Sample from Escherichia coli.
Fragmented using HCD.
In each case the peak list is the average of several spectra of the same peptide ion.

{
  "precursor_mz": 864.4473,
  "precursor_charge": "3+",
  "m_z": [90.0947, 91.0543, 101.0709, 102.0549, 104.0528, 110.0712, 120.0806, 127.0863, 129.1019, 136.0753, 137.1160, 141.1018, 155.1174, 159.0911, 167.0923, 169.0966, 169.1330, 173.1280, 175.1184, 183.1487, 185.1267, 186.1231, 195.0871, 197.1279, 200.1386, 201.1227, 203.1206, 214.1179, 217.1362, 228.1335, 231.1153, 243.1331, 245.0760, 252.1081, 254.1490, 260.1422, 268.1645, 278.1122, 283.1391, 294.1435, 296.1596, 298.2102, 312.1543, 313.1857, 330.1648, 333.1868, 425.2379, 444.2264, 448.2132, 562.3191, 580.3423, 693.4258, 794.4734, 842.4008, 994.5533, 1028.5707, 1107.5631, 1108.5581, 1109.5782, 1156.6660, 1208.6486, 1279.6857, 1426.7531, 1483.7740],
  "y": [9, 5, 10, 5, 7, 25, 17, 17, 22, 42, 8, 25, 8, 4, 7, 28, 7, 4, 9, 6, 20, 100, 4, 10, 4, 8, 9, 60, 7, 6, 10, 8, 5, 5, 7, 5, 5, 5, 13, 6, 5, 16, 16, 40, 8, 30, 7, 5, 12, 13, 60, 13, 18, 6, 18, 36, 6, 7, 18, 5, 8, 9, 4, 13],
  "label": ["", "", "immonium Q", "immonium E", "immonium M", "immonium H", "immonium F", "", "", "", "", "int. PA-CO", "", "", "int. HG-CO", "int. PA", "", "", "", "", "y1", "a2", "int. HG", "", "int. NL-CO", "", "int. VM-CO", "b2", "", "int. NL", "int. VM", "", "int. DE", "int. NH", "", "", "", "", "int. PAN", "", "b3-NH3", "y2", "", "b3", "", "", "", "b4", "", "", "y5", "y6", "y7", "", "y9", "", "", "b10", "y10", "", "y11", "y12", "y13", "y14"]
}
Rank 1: NVVMITAQNHGFAVDEATLPANLR[Label:13C(6)15N(4)]
Reliability: 0.99
Also possible: none close
Chemical formula: C106[13C]6H181N29[15N]4O35S
Calculated mass: 2590.3201 Da
Bonds covered: 14 of 23
From protein: Carbamoyl phosphate synthase small chain (carA, P0A6F1)
Protein positions: 303-326
Stretches of unproven order: N1-V2, I5-H10, E16-A17, P20-N22